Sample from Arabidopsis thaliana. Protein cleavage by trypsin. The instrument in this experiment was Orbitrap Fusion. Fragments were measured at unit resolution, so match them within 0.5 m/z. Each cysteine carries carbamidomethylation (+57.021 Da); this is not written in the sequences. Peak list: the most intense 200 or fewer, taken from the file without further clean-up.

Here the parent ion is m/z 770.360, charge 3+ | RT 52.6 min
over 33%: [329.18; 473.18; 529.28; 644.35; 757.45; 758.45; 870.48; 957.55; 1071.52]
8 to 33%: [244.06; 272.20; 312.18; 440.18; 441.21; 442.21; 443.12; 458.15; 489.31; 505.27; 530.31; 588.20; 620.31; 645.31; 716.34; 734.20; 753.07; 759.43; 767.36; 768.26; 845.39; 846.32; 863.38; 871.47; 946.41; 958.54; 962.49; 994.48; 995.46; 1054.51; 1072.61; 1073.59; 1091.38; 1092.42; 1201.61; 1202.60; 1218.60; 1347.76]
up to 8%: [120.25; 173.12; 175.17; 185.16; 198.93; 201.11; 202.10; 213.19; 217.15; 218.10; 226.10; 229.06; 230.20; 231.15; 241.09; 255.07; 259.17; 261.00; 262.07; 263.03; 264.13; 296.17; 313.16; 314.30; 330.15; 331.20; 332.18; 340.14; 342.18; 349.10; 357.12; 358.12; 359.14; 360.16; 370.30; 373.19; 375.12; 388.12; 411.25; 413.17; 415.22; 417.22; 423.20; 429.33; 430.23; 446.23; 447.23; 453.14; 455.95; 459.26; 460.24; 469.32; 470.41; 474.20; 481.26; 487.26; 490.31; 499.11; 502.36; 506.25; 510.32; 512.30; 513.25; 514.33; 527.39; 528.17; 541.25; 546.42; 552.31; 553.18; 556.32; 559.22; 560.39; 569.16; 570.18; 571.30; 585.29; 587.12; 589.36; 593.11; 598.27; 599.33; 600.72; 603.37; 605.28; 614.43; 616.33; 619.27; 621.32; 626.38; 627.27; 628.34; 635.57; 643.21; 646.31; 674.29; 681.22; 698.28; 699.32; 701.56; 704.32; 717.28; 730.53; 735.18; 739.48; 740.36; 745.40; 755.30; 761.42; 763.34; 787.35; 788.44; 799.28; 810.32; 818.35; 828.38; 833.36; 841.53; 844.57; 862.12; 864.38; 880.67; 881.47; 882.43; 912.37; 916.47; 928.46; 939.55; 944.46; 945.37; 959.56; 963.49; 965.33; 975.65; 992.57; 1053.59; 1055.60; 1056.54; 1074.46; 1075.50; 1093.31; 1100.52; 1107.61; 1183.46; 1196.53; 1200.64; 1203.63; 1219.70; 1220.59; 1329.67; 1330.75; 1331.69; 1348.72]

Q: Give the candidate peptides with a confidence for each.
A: ENMTEEEVEFNSLLDSLGPR
Probability: 99%
Runners-up: -

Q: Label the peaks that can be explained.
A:
175.17	y1
244.06	b2
272.20	y2
312.18	y3-NH3
329.18	y3
375.12	b3
442.21	y4
458.15	b4-H2O
459.26	b4-H2O M+1
529.28	y5
530.31	y5 M+1
588.20	b5-NH3
589.36	b5-NH3 M+1
605.28	b5
644.35	y6
645.31	y6 M+1
734.20	b6
757.45	y7
758.45	y7 M+1
863.38	b7
864.38	b7 M+1
870.48	y8
871.47	y8 M+1
957.55	y9
958.54	y9 M+1
962.49	b8
1054.51	y10-NH3
1055.60	y10-NH3 M+1
1071.52	y10
1072.61	y10 M+1
1091.38	b9
1092.42	b9 M+1
1201.61	y11-NH3
1202.60	y11-NH3 M+1
1218.60	y11
1219.70	y11 M+1
1347.76	y12
1348.72	y12 M+1

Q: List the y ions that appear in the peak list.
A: y1, y2, y3, y4, y5, y6, y7, y8, y9, y10, y11 and y12.

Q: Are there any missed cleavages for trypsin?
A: None were missed.